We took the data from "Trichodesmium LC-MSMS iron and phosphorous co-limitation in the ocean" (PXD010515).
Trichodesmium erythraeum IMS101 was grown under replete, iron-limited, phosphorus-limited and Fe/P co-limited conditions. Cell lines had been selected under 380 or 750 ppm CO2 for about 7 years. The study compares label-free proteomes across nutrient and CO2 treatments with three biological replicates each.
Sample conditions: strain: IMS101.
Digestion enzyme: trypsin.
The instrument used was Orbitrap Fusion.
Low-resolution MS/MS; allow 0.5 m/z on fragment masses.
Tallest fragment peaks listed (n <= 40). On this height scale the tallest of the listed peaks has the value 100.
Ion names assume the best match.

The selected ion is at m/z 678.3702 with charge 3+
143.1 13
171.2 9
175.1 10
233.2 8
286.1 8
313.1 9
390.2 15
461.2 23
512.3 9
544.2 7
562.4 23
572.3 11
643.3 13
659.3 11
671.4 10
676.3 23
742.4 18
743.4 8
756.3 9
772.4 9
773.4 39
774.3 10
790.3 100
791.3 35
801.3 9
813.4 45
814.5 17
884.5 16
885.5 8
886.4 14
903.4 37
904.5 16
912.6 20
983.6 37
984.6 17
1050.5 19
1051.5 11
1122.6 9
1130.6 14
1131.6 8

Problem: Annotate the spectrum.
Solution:
175.1 → y1 +R
390.2 → y3 +SQ
461.2 → y4 +A
562.4 → y5 +T
676.3 → y6 +N
790.3 → y7 +N
903.4 → y8 +I
1050.5 → y9 +F
171.2 → b2 +AV
671.4 → b7
742.4 → b8 +A
813.4 → b9 +A
912.6 → b10 +V
983.6 → b11 +A
1130.6 → b12 +F
286.1 → y2-NH3
544.2 → y5-H2O
659.3 → y6-NH3
773.4 → y7-NH3
886.4 → y8-NH3
143.1 → a2
572.3 → a6
772.4 → y7-H2O or y15-H2O++
743.4 → b8 isotope
774.3 → y7-NH3 isotope
791.3 → y7 isotope
814.5 → b9 isotope
904.5 → y8 isotope
984.6 → b11 isotope
1051.5 → y9 isotope
1131.6 → b12 isotope

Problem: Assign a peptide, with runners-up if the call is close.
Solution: AVGIMKAAAVAFINNTASQR, probability 0.99

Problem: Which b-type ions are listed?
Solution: b2, b7, b8, b9, b10, b11 and b12.